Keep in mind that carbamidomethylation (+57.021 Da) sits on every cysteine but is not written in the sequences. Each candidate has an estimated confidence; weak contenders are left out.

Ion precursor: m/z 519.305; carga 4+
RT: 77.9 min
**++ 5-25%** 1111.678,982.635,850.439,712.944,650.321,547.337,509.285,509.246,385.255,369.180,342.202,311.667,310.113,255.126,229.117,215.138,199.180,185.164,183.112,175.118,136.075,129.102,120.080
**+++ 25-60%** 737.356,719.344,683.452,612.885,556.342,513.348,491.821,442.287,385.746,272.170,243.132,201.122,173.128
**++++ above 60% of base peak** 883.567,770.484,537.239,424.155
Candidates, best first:
1) DGHNLISLLEVLSGIKLPR, 99%
PTMs: none; Elemental formula: C93H160N26O27; Calculated monoisotopic mass: 2073.1946 Da; Intensity explained: 89%; Source protein: Microtubule-actin cross-linking factor 1, isoforms 1/2/3/4/5 (MACF1, Q9UPN3); Protein positions: 108-126; Neutral mass: 2073.191 Da; Stretches of unproven order: D1-H3, G14-I15
Explained peaks: y1 (175.118) | y2 (272.170) | y3 (385.255) | y4 (513.348) | y6 (683.452) | y7 (770.484) | y7++ (385.746) | y8 (883.567) | y8++ (442.287) | y9 (982.635) | y9++ (491.821) | y10 (1111.678) | y10++ (556.342) | y11++ (612.885) | y13++ (712.944) | b3 (310.113) | b4 (424.155) | b5 (537.239) | b6 (650.321) | b7 (737.356) | b7++ (369.180) | b8 (850.439) | y10-H2O++ (547.337) | b7-H2O (719.344) | a5 (509.246) | int IS-CO (173.128) | int IS-H2O (183.112) | int IS (201.122) | int LE-CO (215.138) | int EV (229.117) | int LE (243.132) | int LEV (342.202)

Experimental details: The material is from Homo sapiens. Sample details: clinical group: histologically normal; time: fetal; material: heart; extract: basic reversed-phase peptide fractionation; method: basic reversed-phase fractionation, LTQ Orbitrap Elite; fraction: 02. Proteins were cut into peptides with trypsin. Tandem mass spectra were obtained by HCD.